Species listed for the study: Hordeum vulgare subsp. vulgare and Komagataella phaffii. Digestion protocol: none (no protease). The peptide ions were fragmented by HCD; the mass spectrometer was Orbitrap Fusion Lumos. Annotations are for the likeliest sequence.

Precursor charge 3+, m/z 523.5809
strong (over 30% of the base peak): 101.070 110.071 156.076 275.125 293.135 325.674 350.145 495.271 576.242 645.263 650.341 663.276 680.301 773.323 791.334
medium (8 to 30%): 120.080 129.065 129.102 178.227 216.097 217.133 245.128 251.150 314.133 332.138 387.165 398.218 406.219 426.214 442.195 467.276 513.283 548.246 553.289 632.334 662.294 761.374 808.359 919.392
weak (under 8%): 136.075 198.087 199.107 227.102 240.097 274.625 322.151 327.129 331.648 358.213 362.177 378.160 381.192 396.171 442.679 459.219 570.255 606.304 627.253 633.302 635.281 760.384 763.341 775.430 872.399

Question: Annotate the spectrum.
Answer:
mz,ion
650.34,y5
576.24,b5
791.33,b7
663.28,b6
275.13,y2-H2O
110.07,immonium H
156.08,y1
350.15,b3
495.27,int PFIH
773.32,b7-H2O
293.14,y2
645.26,b6-H2O
101.07,immonium Q
325.67,y5++
553.29,y4
919.39,b8
387.17,b7-H2O++
406.22,y3
761.37,y6-NH3
245.13,int PF
251.15,int IH
216.10,int SQ
442.20,int PESQ
548.25,a5
398.22,int FIH
120.08,immonium F
332.14,b6++
217.13,int PF-CO
314.13,int PES
322.15,a3
227.10,int PE
198.09,int SQ-H2O
358.21,int PFI
381.19,y6-NH3++
570.26,int PESQQ
635.28,a6
396.17,b7++
763.34,a7
199.11,int PE-CO

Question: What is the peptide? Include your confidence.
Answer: (-17.03)-QTHPESQQPFIHH
Conf.: 99%

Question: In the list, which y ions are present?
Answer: y1, y2, y3, y4 and y5.

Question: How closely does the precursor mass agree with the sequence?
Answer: A theoretical m/z of 523.5795 puts the error at +2.6 ppm.

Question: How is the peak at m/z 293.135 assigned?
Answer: m/z 293.135: y2, the last 2 residues (HH), charge 1+.